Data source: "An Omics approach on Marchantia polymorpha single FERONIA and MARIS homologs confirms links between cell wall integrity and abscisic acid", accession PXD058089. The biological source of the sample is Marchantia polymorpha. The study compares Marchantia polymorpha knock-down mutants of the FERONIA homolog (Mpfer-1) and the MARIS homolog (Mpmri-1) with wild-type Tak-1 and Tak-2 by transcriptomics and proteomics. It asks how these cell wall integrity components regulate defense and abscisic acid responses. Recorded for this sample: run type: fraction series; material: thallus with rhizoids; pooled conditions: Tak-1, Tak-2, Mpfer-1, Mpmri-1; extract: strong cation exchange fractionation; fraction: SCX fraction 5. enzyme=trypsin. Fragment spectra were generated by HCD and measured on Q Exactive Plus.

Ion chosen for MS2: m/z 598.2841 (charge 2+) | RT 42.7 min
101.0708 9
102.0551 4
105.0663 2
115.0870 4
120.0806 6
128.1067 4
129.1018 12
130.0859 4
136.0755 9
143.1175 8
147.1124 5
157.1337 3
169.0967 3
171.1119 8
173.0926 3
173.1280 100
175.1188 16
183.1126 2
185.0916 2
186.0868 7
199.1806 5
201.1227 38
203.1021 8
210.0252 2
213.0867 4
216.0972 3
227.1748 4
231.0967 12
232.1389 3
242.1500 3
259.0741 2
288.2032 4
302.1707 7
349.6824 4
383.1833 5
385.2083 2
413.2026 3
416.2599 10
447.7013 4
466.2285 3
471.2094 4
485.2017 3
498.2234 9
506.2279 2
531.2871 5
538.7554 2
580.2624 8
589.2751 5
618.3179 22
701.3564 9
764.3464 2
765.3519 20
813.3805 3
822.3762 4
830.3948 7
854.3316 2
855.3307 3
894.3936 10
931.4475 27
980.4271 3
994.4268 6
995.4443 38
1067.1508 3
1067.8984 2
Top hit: TVTEM(+15.99)SDQLR
Confidence: 0.99
Calculated monoisotopic mass: 1194.5551 Da; Precursor mass error: -1.2 ppm; From protein: Uncharacterized protein (AXG93_1953s1380, A0A176VQJ2); Organism: Marchantia polymorpha; Order not shown by the fragments: T1-V2
Peak identities:
173.1280,a2
995.4443,y8
201.1227,b2
931.4475,y8-CH4SO
618.3179,y5
765.3519,y6
175.1188,y1
231.0967,int TE
894.3936,y7
416.2599,y3
101.0708,immonium Q
498.2234,y8(2+)
701.3564,y6-CH4SO
203.1021,int TE-CO
830.3948,y7-CH4SO
302.1707,b3
531.2871,y4
589.2751,p-H2O(2+)
383.1833,y6(2+)
288.2032,y2
213.0867,int TE-H2O
102.0551,immonium E
447.7013,y7(2+)
466.2285,y8-CH4SO(2+)
242.1500,int QL
413.2026,b4-H2O
183.1126,b2-H2O
538.7554,y9-H2O(2+)